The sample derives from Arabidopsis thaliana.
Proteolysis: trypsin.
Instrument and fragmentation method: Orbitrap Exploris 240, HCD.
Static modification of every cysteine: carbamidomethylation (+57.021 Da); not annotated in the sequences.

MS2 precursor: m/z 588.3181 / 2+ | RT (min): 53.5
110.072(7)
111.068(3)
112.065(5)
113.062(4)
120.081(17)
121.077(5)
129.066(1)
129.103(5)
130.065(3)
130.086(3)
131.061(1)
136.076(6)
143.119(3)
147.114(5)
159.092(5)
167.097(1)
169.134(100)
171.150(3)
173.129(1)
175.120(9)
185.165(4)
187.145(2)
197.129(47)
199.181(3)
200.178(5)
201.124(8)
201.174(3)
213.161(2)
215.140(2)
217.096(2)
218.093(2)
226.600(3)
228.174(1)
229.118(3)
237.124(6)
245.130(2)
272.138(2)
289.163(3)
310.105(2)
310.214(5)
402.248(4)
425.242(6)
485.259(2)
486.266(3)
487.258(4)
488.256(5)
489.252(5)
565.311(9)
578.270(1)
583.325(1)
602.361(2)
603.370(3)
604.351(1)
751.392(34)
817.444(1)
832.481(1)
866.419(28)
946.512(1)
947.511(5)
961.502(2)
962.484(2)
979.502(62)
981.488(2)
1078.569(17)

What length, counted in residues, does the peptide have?
It has 9 residues.

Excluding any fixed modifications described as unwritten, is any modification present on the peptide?
Negative.

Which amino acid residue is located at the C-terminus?
Arginine [R].

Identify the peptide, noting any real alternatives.
PVLDWYLNR, 99%

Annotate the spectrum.
| m/z | ion |
|---|---|
| 136.076 | immonium Y |
| 159.092 | immonium W |
| 169.134 | a_2 |
| 175.120 | y_1 |
| 185.165 | internal VL-CO |
| 197.129 | b_2 |
| 201.124 | internal LD-CO |
| 213.161 | internal VL |
| 229.118 | internal LD |
| 272.138 | y_2-NH3 |
| 289.163 | y_2 |
| 310.214 | b_3 |
| 402.248 | y_3 |
| 425.242 | b_4 |
| 565.311 | y_4 |
| 751.392 | y_5 |
| 866.419 | y_6 |
| 961.502 | y_7-H2O |
| 962.484 | y_7-NH3 |
| 979.502 | y_7 |
| 1078.569 | y_8 |